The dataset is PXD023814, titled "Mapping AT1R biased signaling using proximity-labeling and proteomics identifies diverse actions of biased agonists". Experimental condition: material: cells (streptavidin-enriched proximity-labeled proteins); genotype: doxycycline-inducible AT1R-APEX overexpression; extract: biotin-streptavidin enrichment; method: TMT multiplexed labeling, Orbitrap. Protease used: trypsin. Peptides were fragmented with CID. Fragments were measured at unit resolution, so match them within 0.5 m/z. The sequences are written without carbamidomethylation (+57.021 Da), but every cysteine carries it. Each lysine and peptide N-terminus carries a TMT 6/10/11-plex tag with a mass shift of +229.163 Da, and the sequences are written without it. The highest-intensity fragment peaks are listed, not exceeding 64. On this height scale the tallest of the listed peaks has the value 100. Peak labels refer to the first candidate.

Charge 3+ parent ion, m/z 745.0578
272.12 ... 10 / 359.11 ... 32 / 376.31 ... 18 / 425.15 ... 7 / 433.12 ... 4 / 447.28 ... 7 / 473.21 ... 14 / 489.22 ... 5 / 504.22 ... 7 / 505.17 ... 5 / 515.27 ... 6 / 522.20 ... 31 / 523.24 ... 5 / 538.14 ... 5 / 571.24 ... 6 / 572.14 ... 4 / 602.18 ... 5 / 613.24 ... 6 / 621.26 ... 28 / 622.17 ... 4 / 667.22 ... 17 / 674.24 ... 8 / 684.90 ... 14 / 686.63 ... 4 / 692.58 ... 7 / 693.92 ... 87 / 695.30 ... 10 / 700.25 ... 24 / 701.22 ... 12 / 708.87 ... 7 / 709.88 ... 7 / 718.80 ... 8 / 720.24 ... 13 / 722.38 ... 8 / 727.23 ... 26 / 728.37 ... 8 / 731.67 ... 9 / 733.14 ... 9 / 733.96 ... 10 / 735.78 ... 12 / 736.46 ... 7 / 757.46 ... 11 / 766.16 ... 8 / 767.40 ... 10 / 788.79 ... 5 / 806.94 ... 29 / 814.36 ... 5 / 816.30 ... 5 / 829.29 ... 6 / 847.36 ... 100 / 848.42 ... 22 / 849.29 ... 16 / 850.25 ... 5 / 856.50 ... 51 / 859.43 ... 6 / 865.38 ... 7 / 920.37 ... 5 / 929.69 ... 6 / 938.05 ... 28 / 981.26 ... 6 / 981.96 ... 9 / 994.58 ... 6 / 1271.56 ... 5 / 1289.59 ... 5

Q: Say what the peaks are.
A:
mz,ion
272.12,y2
359.11,y3
522.20,y4
621.26,y5
720.24,y6
425.15,y7^2+
1289.59,y11
693.92,y12^2+
767.40,y13^2+
571.24,b3
700.25,b4
847.36,b5
1271.56,b9
757.46,b11^2+
806.94,b12^2+
856.50,b13^2+
938.05,b14^2+
981.96,b15^2+
504.22,y4-H2O
684.90,y12-H2O^2+
829.29,b5-H2O
523.24,y4 iso1
622.17,y5 iso1
701.22,b4 iso1
848.42,b5 iso1

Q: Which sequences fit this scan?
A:
* DLIEFPPDDIEVVYSPR: 0.99

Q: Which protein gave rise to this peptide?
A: Dedicator of cytokinesis protein 7 (DOCK7, Q96N67), residues 78 to 94.

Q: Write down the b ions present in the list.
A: b3, b4, b5, b9, b11, b12, b13, b14 and b15.